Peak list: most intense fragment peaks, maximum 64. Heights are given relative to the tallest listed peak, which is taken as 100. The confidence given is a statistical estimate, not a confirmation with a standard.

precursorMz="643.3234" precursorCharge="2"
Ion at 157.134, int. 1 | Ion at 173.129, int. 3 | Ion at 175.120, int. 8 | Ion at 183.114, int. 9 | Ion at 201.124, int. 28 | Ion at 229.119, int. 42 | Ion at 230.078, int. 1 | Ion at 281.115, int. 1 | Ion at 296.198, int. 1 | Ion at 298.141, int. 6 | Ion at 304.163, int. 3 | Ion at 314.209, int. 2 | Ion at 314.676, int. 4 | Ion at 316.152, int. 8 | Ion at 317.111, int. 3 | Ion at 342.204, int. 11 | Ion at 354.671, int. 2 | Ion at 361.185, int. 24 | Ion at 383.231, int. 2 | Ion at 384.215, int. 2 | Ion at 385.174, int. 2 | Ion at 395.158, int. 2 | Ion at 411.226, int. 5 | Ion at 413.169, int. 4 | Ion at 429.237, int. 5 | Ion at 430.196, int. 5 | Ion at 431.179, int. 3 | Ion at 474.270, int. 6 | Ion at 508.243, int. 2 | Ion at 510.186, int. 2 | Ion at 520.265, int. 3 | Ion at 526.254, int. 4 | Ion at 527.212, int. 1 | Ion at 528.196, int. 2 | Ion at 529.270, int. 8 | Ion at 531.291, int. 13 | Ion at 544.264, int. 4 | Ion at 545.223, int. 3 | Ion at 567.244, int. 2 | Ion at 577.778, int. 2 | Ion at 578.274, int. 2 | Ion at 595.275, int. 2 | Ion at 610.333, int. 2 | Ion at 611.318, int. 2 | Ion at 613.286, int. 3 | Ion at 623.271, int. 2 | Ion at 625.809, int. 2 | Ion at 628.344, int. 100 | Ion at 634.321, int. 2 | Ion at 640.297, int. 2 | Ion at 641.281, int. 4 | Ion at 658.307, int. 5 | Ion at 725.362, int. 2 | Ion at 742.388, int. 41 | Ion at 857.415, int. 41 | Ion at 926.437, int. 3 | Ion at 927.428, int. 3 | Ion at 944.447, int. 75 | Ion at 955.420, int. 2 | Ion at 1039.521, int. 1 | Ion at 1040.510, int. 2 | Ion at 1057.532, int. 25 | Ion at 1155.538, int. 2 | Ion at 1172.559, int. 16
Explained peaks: 628.344 = y(6), 944.447 = y(9), 229.119 = b(2), 742.388 = y(7), 857.415 = y(8), 201.124 = a(2), 1057.532 = y(10), 361.185 = y(3), 1172.559 = y(11), 531.291 = y(5), 342.204 = b(3), 316.152 = DLS internal, 175.120 = y(1), 529.270 = y(10)^2+, 474.270 = y(4), 298.141 = DLS-18 internal, 430.196 = LSDN internal, 411.226 = b(4)-18, 658.307 = b(6), 429.237 = b(4), 544.264 = b(5), 314.676 = y(6)^2+, 526.254 = b(5)-18, 641.281 = b(6)-17, 317.111 = SDN internal, 926.437 = y(9)-18, 431.179 = DLSD internal, 927.428 = y(9)-17, 304.163 = y(2), 520.265 = y(10)-18^2+, 634.321 = prec-18^2+, 611.318 = y(6)-17, 725.362 = y(7)-17, 314.209 = a(3), 640.297 = b(6)-18, 1155.538 = y(11)-17, 1040.510 = y(10)-17, 610.333 = y(6)-18, 578.274 = y(11)-17^2+, 577.778 = y(11)-18^2+, 230.078 = DN internal, 1039.521 = y(10)-18
Assignment: LDLSDNPGLGER
Estimated confidence: confident
Chemical formula: C53H88N16O21
Monoisotopic mass: 1284.6310 Da
Mass error: +1.0 ppm
Matched intensity: 91%
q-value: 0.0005
Source protein: Monocyte differentiation antigen CD14 (CD14, P08571)
Location: 199-210
Measured neutral mass: 1284.632 Da
Cleavage: one end was not made by the enzyme
Residues the ladder does not order: none

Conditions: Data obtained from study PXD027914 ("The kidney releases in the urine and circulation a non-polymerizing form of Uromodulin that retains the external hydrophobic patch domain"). The sample was obtained from Homo sapiens. The sample: method: Orbitrap Fusion Lumos, trypsin digest, EThcD. Proteolysis was carried out with trypsin. Fragmentation technique: HCD.